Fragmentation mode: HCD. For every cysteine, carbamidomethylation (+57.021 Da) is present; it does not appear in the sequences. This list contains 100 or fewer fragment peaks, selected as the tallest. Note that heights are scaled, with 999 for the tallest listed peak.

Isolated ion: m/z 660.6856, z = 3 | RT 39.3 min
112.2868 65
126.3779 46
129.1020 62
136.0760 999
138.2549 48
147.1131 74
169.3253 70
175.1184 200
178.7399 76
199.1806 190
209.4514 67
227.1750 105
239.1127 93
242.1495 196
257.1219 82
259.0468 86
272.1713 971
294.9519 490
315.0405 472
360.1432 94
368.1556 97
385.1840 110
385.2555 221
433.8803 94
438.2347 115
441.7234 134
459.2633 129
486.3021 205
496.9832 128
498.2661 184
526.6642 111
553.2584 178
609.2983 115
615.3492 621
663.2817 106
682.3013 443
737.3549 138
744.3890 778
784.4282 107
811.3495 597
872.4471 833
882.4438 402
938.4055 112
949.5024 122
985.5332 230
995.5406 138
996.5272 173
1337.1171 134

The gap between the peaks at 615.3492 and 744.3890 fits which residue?
The observed gap, 129.0398, agrees with the residue mass of glutamate (E), 129.0426.

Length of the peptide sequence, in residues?
Number of residues: 16.

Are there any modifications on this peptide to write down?
The answer is no.

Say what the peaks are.
175.1184,y1 +R
272.1713,y2 +P
385.2555,y3 +L
486.3021,y4 +T
615.3492,y5 +E
744.3890,y6 +E
872.4471,y7 +Q
985.5332,y8 +L
242.1495,b2 +LQ
498.2661,b4 +QQ
882.4438,b7 +QQQ
609.2983,b5-NH3
737.3549,b6-NH3
199.1806,int LL-CO
227.1750,int LL
257.1219,int QQ
385.1840,int QQQ

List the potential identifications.
LQQQQQQLLQEETLPR
Reliability: 99%
Other candidates: -

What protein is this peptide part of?
LIM domain-containing protein 1 (LIMD1, Q9UGP4), residues 57 to 72.

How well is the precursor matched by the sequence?
The m/z should be 660.6885 in theory, so the error is -4.4 ppm.

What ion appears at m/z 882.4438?
The peak at m/z 882.4438 comes from b7, that is, the first 7 residues (LQQQQQQ), charge 1+.

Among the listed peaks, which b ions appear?
b2, b4 and b7.